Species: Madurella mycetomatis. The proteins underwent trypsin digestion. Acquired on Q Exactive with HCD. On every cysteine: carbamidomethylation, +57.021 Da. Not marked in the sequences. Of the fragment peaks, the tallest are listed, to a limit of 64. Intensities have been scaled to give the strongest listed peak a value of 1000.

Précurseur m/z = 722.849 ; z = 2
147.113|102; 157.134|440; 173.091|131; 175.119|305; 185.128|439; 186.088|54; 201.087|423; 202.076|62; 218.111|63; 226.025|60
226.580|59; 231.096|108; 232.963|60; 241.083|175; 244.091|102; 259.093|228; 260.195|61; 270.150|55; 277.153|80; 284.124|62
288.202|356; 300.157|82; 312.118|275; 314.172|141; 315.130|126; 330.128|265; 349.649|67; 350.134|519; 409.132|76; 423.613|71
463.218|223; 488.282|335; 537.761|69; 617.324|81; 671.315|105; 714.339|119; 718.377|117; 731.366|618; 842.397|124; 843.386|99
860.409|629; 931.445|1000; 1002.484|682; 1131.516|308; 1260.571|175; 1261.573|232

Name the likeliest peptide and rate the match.
LAEEAAENEAELR (confidence 0.99)

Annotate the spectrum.
931.45	y8
1002.48	y9
860.41	y7
731.37	y6
157.13	a2
185.13	b2
201.09	AE internal
288.20	y2
488.28	y4
1131.52	y10
175.12	y1
312.12	AEE-H2O internal
330.13	AEE internal
1261.57	y11 isotope
259.09	EE internal
241.08	EE-H2O internal
1260.57	y11
314.17	b3
173.09	AE-CO internal
315.13	AEN internal
842.40	y7-H2O
231.10	EE-CO internal
244.09	EN internal
843.39	y7-NH3
617.32	y5

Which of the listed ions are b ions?
b2 and b3.

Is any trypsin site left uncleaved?
There are none.

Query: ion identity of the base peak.
The annotation at m/z 931.445 is y8, which stands for the last 8 residues (AENEAELR), charge 1+.

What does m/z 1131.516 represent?
For m/z 1131.516, the assignment is y10: the last 10 residues (EAAENEAELR), charge 1+.